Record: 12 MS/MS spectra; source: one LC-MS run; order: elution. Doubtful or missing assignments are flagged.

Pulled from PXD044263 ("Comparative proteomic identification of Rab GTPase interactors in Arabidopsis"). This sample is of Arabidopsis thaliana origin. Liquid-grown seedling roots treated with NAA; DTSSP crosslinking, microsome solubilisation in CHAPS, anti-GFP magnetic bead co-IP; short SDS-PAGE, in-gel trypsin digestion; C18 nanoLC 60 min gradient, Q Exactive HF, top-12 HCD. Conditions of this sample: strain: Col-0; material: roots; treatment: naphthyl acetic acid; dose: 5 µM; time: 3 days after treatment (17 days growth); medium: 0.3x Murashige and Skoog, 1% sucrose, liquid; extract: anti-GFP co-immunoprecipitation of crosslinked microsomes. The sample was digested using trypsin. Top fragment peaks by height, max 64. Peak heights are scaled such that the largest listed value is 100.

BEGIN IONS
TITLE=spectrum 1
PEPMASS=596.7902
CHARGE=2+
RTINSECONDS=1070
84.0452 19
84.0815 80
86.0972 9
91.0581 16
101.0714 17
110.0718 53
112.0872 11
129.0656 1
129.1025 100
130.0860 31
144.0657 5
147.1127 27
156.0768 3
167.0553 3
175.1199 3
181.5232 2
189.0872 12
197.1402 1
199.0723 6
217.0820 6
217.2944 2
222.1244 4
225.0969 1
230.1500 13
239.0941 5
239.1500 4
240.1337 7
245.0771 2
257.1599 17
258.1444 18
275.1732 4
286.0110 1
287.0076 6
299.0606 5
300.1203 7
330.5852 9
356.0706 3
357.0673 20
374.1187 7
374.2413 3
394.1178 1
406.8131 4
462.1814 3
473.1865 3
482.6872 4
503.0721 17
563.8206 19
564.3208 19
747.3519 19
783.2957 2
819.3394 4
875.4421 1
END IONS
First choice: DTTKDEEVQK (high, 95%)
Modified residues: none | Calculated mass: 1191.5619 Da | Error: +3.3 ppm | Organism: Arabidopsis thaliana | Observed mass: 1191.566 Da
Fragment matches: 84.0452 [imm E-H2O] | 84.0815 [imm K-NH3] | 101.0714 [imm Q] | 129.1025 [y1-H2O] | 130.0860 [y1-NH3] | 147.1127 [y1] | 189.0872 [a2] | 199.0723 [b2-H2O] | 217.0820 [b2] | 257.1599 [y2-H2O] | 258.1444 [y2-NH3] | 275.1732 [y2] | 300.1203 [b3-H2O] | 374.1187 [internal-DEE] | 374.2413 [y3] | 473.1865 [internal-DEEV] | 747.3519 [y6] | 819.3394 [b7] | 875.4421 [y7]

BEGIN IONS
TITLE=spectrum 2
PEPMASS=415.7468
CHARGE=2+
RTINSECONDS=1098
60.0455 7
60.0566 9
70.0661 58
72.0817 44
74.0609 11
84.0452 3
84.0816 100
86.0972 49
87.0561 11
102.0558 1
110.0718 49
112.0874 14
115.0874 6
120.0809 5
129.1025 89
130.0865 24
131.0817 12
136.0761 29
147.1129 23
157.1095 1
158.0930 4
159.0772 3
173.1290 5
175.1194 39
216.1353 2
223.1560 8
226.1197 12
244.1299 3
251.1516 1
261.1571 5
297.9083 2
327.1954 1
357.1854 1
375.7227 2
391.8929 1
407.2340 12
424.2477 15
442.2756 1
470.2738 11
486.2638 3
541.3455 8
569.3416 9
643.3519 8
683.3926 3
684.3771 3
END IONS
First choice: no confident match
Observed mass: 829.479 Da

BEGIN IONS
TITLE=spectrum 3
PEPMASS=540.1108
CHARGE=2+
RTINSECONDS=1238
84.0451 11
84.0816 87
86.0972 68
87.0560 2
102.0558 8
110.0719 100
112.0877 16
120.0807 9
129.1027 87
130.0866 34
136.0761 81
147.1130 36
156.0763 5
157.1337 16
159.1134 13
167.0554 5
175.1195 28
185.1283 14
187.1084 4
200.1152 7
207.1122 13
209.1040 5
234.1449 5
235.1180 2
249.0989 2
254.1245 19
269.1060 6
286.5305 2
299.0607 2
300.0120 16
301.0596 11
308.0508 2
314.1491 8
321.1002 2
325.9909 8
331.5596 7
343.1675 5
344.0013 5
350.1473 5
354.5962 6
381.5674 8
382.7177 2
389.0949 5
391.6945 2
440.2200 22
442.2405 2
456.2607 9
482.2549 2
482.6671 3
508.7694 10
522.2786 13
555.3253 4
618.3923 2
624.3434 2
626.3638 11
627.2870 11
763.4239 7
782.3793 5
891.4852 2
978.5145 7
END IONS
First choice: not identified
Observed mass: 1078.207 Da

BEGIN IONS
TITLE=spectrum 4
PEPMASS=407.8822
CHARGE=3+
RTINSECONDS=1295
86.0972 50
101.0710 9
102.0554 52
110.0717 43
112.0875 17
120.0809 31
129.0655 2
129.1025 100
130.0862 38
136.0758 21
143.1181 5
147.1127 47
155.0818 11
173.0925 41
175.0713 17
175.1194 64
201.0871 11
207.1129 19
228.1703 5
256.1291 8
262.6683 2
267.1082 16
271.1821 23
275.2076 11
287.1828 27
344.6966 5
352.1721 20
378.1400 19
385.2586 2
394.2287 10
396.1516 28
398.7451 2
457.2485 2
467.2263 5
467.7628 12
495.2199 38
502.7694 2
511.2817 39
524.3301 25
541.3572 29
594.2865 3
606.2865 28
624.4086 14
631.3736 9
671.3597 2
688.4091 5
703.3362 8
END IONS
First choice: AESFVDNKRR (high, 95%)
Modified residues: none | Calculated mass: 1220.6262 Da | Error: -1.2 ppm | Observed mass: 1220.625 Da
Fragment matches: 102.0554 [imm E] | 112.0875 [imm R-NH3] | 120.0809 [imm F] | 173.0925 [a2] | 175.1194 [y1] | 201.0871 [b2] | 287.1828 [y4^2] | 344.6966 [y5^2] | 394.2287 [y6^2] | 467.7628 [y7^2] | 502.7694 [y8-NH3^2] | 511.2817 [y8^2] | 671.3597 [y5-NH3]

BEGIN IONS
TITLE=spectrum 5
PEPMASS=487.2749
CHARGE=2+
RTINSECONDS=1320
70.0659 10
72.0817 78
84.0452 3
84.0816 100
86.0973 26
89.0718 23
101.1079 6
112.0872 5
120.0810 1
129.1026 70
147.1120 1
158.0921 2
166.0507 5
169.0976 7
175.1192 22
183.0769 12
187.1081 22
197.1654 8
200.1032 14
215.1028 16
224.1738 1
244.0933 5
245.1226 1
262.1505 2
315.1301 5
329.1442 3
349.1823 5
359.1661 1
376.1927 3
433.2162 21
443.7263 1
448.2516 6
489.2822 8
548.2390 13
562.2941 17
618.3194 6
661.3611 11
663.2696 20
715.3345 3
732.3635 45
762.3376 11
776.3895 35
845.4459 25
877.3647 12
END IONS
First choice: KLNELNSR (very high, 99%)
Modified residues: none | Calculated mass: 972.5352 Da | Error: +0.0 ppm | Observed mass: 972.535 Da
Fragment matches: 84.0452 [imm E-H2O] | 84.0816 [imm K-NH3] | 86.0973 [imm L/I] | 101.1079 [a1] | 112.0872 [imm R-NH3] | 158.0921 [y1-NH3] | 175.1192 [y1] | 224.1738 [b2-H2O] | 245.1226 [y2-NH3] | 262.1505 [y2] | 359.1661 [y3-NH3] | 376.1927 [y3] | 489.2822 [y4] | 618.3194 [y5] | 715.3345 [y6-NH3] | 732.3635 [y6] | 845.4459 [y7]

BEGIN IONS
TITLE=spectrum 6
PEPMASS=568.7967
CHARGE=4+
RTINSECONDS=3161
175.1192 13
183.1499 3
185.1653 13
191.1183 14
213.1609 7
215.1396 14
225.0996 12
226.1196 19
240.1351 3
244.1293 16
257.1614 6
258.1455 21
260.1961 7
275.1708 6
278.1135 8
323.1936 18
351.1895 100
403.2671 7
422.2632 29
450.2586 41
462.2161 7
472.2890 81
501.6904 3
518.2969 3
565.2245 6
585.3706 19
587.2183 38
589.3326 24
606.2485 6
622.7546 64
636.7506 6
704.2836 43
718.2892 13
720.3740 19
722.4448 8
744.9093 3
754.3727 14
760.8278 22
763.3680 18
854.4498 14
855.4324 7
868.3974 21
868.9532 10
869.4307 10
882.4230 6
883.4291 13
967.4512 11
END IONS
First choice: unknown
Observed mass: 2271.158 Da

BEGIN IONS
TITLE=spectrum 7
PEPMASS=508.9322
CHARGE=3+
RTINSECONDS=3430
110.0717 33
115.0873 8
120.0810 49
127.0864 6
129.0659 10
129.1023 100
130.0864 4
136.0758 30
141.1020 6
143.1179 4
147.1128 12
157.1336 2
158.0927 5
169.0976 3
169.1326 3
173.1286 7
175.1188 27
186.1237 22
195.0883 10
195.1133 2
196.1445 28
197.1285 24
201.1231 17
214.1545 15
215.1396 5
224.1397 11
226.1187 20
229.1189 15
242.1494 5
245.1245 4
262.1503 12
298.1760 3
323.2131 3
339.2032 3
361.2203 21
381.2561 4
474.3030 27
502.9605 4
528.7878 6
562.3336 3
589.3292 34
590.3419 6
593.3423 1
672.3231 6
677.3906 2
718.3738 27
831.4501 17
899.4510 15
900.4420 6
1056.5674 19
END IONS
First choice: unknown
Observed mass: 1523.775 Da
Some peaks fit a peptide that may have been co-isolated: QIVKPQLEDLVSR [z=3] - 175.1188 [y1] | 242.1494 [b2] | 262.1503 [y2] | 361.2203 [y3] | 474.3030 [y4] | 589.3292 [y5] | 718.3738 [y6] | 1056.5674 [y9]

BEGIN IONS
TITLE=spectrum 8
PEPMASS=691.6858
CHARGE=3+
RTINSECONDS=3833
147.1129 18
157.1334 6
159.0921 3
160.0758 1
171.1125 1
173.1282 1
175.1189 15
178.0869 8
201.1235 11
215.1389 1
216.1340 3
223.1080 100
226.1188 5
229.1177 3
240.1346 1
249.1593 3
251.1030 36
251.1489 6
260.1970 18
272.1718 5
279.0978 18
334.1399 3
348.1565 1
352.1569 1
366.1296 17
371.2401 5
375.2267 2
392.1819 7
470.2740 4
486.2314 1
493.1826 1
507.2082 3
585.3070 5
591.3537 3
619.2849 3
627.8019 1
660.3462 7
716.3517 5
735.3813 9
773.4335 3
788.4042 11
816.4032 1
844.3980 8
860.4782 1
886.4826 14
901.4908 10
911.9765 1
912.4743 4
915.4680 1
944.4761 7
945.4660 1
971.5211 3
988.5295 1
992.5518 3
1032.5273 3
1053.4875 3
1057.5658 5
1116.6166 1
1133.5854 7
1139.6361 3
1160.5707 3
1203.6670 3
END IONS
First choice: SYDYLDLSKQDEKLDIK (high, 95%)
Modified residues: none | Calculated mass: 2072.0314 Da | Error: +2.0 ppm | Observed mass: 2072.036 Da
Fragment matches: 147.1129 [y1] | 173.1282 [internal-LS-CO] | 201.1235 [internal-LS] | 216.1340 [internal-SK] | 223.1080 [a2] | 229.1177 [internal-LD] | 251.1030 [b2] | 260.1970 [y2] | 279.0978 [internal-YD] | 366.1296 [b3] | 375.2267 [y3] | 392.1819 [internal-DYL] | 507.2082 [internal-DYLD] | 860.4782 [y7] | 911.9765 [y15^2] | 988.5295 [y8] | 1116.6166 [y9] | 1203.6670 [y10]

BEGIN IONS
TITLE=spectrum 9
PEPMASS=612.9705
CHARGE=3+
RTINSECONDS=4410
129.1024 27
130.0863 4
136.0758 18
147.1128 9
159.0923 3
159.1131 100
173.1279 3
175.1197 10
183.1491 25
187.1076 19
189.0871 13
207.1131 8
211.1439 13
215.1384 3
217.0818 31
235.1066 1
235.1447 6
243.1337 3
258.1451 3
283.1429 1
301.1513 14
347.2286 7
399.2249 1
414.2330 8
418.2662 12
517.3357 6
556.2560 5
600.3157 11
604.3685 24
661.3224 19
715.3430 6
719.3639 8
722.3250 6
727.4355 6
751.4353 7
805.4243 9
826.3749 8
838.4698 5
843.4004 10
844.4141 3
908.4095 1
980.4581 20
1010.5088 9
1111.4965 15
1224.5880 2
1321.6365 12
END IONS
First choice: none found
Observed mass: 1835.890 Da
Some peaks fit a peptide that may have been co-isolated: VKIEIGSVGDSFSVASLK [z=3] - 147.1128 [y1] | 347.2286 [y3] | 418.2662 [y4] | 517.3357 [y5] | 604.3685 [y6] | 727.4355 [b7] | 751.4353 [y7] | 838.4698 [y8] | 1010.5088 [y10]

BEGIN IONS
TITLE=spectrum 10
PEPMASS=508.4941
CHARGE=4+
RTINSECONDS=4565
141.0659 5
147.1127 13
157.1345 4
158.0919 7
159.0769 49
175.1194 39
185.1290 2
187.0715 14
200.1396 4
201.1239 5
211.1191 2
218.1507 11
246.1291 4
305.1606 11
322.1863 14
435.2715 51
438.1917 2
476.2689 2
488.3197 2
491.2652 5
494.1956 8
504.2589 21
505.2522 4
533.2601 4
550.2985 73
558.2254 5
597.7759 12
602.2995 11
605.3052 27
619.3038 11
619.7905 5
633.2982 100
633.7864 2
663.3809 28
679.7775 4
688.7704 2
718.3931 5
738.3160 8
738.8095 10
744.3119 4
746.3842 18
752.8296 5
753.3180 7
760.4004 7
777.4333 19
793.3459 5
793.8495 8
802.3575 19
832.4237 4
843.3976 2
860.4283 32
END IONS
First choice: no reliable match
Observed mass: 2029.947 Da
Some peaks fit a peptide that may have been co-isolated: ARFEELNIDLFR [z=3] - 175.1194 [y1] | 322.1863 [y2] | 435.2715 [y3] | 504.2589 [b4] | 550.2985 [y4] | 633.2982 [b5] | 663.3809 [y5] | 746.3842 [b6] | 860.4283 [b7]

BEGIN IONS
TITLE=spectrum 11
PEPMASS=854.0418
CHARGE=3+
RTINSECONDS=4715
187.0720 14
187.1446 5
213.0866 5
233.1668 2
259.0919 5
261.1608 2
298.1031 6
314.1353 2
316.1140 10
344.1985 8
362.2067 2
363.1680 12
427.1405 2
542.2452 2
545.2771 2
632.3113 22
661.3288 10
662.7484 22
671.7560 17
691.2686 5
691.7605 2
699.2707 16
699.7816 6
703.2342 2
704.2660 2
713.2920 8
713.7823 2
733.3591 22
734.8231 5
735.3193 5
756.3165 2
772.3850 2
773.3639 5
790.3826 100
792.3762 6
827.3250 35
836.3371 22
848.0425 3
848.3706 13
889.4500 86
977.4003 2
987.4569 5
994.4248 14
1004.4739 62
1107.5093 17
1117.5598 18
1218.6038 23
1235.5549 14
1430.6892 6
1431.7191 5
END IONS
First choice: no confident match
Observed mass: 2559.104 Da

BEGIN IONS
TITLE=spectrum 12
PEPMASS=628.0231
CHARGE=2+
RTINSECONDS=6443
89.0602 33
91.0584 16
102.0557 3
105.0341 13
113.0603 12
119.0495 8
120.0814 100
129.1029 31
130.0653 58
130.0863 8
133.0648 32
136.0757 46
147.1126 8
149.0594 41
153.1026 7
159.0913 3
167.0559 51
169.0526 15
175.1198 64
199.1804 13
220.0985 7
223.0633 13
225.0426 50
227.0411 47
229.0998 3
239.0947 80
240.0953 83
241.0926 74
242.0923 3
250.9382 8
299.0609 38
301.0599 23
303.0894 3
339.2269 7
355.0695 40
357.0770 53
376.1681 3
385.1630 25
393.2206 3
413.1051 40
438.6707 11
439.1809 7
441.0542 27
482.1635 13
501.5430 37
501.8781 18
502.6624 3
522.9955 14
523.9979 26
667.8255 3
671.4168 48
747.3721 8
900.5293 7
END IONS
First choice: unassigned
Observed mass: 1254.032 Da